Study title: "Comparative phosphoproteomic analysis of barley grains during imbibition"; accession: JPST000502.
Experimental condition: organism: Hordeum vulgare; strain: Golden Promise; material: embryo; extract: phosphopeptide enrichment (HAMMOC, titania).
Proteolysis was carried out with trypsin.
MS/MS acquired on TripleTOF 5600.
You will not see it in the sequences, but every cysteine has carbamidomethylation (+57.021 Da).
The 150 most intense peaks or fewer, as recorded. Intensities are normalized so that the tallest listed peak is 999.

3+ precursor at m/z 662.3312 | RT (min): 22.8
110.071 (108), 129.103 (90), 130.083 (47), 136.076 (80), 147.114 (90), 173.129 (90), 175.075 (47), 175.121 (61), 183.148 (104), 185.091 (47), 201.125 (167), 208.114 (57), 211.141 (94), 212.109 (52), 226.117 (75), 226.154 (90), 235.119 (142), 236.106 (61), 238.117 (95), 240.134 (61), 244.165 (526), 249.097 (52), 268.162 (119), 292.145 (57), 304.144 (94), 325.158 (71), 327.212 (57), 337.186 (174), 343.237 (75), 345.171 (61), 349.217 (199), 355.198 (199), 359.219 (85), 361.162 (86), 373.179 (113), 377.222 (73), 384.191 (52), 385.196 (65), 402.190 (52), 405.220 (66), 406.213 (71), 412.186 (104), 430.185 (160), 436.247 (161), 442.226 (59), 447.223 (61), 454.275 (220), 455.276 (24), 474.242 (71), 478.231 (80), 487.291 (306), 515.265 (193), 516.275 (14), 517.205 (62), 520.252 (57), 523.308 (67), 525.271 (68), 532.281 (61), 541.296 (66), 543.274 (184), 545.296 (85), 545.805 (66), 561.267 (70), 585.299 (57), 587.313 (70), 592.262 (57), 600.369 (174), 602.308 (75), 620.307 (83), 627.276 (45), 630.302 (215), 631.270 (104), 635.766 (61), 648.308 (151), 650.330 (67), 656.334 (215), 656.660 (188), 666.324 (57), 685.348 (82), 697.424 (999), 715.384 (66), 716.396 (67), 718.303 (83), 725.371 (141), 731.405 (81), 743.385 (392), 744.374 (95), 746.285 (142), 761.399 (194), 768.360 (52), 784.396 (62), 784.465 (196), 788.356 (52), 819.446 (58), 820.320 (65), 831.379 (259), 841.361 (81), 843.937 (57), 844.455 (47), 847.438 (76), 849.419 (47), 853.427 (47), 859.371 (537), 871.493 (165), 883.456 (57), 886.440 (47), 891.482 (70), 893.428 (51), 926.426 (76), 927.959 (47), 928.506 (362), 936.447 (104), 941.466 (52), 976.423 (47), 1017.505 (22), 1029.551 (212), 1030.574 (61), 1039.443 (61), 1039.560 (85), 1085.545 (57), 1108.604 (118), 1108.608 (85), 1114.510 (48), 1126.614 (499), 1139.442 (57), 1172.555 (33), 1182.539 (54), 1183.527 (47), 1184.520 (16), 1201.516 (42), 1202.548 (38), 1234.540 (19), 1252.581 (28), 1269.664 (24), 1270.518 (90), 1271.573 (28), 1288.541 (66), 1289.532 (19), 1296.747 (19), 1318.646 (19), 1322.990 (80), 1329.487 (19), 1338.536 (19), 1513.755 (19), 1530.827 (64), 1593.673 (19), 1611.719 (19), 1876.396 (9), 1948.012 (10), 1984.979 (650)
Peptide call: LSSS(+79.97)PHGIPTGSSPIGSVPK
Estimated confidence: 80%
Next best: LSS(+79.97)SPHGIPTGSSPIGSVPK (15%)
The peaks do not settle the modification site.
Measured neutral mass: 1983.972 Da
Fragment ions for the leading candidate: 697.424 -> y7 | 1984.979 -> precursor | 859.371 -> b8 | 244.165 -> y2 | 1126.614 -> y12 | 928.506 -> y10 | 487.291 -> y5 | 831.379 -> a8 | 656.334 -> precursor-H2O+++ | 1029.551 -> y11 | 355.198 -> internal SPIG | 349.217 -> y7++ | 784.465 -> y8 | 761.399 -> b8-H3PO4 | 656.660 -> precursor-NH3+++ | 600.369 -> y6 | 201.125 -> b2 | 871.493 -> y9 | 436.247 -> y9++ | 430.185 -> b8++ | 648.308 -> b7-H3PO4 | 746.285 -> b7 | 235.119 -> internal PH | 1108.604 -> y12-H2O | 110.071 -> Imm-H | 936.447 -> y19++ | 129.103 -> y1-H2O | 147.114 -> y1 | 173.129 -> a2 | 226.154 -> y2-H2O | 841.361 -> b8-H2O | 343.237 -> y3 | 1288.541 -> b13 | 1530.827 -> y16 | 635.766 -> b13-H2O++ | 1039.443 -> b10-H2O | 592.262 -> b12-H2O++ | 843.937 -> y18-H3PO4++ | 1114.510 -> b11 | 1183.527 -> b12-H2O | 185.091 -> internal SP | 849.419 -> y17++ | 1201.516 -> b12